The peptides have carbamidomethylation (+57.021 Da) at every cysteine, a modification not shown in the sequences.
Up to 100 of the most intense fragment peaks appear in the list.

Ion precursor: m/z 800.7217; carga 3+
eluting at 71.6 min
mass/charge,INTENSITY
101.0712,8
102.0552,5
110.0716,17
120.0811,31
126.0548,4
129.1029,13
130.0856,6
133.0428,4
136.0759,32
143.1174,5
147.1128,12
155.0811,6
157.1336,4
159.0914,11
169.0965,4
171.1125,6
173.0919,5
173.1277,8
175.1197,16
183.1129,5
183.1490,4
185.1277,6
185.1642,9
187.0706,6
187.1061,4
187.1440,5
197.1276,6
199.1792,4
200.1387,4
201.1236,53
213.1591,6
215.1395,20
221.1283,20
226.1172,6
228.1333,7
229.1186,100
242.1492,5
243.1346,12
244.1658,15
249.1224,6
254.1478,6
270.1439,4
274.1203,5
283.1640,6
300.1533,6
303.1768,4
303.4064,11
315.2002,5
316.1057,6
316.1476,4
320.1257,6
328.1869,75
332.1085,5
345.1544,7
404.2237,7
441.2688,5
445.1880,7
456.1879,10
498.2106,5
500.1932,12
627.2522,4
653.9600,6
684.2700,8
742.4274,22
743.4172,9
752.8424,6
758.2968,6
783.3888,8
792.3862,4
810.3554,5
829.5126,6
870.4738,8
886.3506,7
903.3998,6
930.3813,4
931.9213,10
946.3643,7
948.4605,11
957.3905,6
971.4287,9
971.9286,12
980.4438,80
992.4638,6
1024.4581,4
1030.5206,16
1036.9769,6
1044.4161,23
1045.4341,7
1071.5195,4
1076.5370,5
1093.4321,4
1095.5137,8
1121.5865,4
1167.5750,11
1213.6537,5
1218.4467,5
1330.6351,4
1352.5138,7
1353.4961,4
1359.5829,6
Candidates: {"DLVIPGWN(deam)SSYHCQPQITQR": "firm"}
Modified residues: deamidation on N8
Molecular formula: C105H158N30O33S
Monoisotopic mass: 2399.1328 Da
Precursor error: +4.3 ppm
Bond coverage: 15 of 19
From protein: Scavenger receptor cysteine-rich domain-containing protein DMBT1 (Dmbt1, Q60997)
Residues: 1775-1794
Species: Mus musculus
Fragment assignments:
y1 +R	175.1197
y2 +Q	303.1768
y3 +T	404.2237
y6 +PQI	742.4274
y7 +Q	870.4738
y8 +C	1030.5206
y9 +H	1167.5750
y10 +Y	1330.6351
y12 2+ +SS	752.8424
y13 2+ +N(deam)	810.3554
y14 2+ +W	903.3998
y15 2+ +G	931.9213
y16 2+ +P	980.4438
y17 2+ +I	1036.9769
b2 +DL	229.1186
b3 +V	328.1869
b4 +I	441.2688
y16-H2O 2+	971.4287
y16-NH3 2+	971.9286
a2	201.1236
internal PG	155.0811
internal LV-CO	185.1642
internal IT-CO	187.1440
internal IT-H2O	197.1276
internal LV	213.1591
internal IT	215.1395
internal QP	226.1172
internal QI	242.1492
internal PGWN(deam)	456.1879
immonium Q	101.0712
immonium H	110.0716
immonium C(cam)	133.0428
immonium Y	136.0759
immonium W	159.0914

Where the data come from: The study covers Homo sapiens and Mus musculus. Proteins were digested with trypsin. Ions fragmented via HCD.